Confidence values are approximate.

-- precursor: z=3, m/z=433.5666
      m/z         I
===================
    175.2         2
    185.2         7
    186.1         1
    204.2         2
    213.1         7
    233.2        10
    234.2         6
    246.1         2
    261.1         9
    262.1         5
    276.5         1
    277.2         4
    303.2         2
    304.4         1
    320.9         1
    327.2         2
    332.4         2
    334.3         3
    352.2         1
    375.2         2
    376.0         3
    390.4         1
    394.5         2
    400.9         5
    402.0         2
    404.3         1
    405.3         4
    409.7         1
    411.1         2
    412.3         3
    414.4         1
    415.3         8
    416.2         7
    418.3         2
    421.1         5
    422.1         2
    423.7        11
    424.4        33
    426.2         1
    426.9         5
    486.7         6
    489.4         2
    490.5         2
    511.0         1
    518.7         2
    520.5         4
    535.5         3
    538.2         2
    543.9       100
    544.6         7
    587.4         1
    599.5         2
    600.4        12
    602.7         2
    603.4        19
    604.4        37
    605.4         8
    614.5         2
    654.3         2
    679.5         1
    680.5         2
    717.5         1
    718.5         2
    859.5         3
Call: VLNIANENHFK, probability 95%
Modified residues: none | Chemical formula: C58H91N17O17 | Matched intensity: 36% | Observed mass: 1297.678 Da
Explained peaks: a2 185.2 | b2 213.1 | y2-NH3 277.2 | a4 412.3 | y8(2+) 486.7 | y9(2+) 543.9 | y10(2+) 600.4 | y7 859.5

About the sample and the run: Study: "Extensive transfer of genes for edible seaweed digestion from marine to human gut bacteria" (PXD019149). The sample is from Bacteroides thetaiotaomicron. Recorded for this sample: strain: 3731. The sample was digested using trypsin. Acquired on LTQ Orbitrap Classic with CID. Fragments were measured at unit resolution, so match them within 0.5 m/z.